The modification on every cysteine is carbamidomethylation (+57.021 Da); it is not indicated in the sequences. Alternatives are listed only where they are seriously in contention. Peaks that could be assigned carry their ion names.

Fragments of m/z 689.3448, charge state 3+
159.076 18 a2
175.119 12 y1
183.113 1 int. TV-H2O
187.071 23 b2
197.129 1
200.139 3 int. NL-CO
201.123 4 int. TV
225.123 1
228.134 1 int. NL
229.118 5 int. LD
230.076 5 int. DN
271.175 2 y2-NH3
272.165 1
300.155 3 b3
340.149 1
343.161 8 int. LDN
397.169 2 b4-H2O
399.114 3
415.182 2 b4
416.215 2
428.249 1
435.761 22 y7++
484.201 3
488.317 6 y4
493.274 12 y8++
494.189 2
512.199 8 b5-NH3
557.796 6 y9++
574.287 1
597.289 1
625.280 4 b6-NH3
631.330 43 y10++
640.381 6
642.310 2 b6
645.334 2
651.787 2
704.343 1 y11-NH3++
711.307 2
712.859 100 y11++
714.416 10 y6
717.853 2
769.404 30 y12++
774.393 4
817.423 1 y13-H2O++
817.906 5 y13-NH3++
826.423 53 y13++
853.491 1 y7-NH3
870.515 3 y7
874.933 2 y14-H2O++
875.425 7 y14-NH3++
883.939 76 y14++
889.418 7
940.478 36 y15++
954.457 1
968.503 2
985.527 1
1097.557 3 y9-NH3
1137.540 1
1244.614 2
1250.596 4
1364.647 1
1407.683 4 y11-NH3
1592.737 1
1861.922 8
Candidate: GELDNLYFEDRPETVLR - 99%
Modified residues: none; Formula: C91H140N24O31; Monoisotopic mass: 2065.0116 Da; Precursor mass error: +0.5 ppm; Matched intensity: 89%; From protein: Polyketide synthase protein (SMACR_07685, A0A8S8ZY07); Protein's organism: Sordaria macrospora; Precursor neutral mass: 2065.013 Da; Order not fixed by the main ion series: G1-E2, P12-E13, T14-L16

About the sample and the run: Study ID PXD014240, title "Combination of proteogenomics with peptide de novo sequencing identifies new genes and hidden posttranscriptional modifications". Sample: Sordaria macrospora. Sample details: strain: R19027 (wild type); genotype: wild type; genome: PRJNA391581; material: mycelium; time: 7 days; medium: BMM liquid medium; method: trypsin digestion, pH 8. Proteolysis was carried out with trypsin.